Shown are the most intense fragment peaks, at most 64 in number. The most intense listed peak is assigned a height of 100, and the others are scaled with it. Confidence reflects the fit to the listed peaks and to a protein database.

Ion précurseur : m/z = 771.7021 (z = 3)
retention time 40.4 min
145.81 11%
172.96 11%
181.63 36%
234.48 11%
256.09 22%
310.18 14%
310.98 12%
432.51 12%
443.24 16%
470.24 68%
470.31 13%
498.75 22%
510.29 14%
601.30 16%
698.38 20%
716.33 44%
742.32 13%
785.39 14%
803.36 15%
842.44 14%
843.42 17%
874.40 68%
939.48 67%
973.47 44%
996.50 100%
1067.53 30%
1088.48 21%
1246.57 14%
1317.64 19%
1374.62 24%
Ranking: no peptide assigned

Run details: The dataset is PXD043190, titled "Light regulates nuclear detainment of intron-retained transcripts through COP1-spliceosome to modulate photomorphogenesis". Source species: Arabidopsis thaliana. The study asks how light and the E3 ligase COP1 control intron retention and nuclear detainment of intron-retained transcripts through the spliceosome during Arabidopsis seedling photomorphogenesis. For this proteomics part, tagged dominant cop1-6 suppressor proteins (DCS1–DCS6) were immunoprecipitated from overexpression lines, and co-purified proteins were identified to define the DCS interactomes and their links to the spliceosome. Experimental condition: genotype: DCS1 overexpression (YFP tag); treatment: immunoprecipitation bait DCS1 (YFP tag). Protease used: trypsin. The instrument was Orbitrap Fusion, and the fragmentation method was HCD.